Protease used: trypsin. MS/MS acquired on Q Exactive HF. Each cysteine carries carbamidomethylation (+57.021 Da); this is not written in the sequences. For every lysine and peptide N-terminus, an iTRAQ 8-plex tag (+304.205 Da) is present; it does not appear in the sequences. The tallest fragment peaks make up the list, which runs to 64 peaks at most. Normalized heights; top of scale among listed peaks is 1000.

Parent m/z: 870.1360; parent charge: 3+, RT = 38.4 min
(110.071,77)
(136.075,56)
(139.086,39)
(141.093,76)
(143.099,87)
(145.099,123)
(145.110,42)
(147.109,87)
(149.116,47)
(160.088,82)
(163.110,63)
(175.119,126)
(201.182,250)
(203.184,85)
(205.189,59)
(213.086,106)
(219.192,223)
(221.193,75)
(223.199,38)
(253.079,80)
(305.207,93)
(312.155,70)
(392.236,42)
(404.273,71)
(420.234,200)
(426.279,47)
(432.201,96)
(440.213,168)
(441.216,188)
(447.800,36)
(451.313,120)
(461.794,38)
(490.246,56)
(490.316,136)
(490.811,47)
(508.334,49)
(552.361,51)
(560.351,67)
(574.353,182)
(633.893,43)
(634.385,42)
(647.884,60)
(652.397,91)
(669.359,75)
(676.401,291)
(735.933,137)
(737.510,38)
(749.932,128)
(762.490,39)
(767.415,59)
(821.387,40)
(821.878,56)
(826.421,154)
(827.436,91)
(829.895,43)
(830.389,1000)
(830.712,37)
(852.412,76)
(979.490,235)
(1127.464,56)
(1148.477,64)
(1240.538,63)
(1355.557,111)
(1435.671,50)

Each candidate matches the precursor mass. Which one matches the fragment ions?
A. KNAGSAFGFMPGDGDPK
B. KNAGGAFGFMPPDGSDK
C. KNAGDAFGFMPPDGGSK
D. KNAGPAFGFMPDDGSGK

Answer: D, KNAGPAFGFMPDDGSGK.

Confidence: high, 99%
Peak identities: y(1) (451.313), y(2) (508.334), y(4) (652.397), y(5) (767.415), y(7) (979.490), y(7)^2 (490.246), b(1) (737.510), b(2)^2 (426.279), b(3)^2 (461.794), b(4)^2 (490.316), b(6)^2 (574.353), b(7)^2 (647.884), b(8)^2 (676.401), b(9)^2 (749.932), y(4)-H2O (634.385)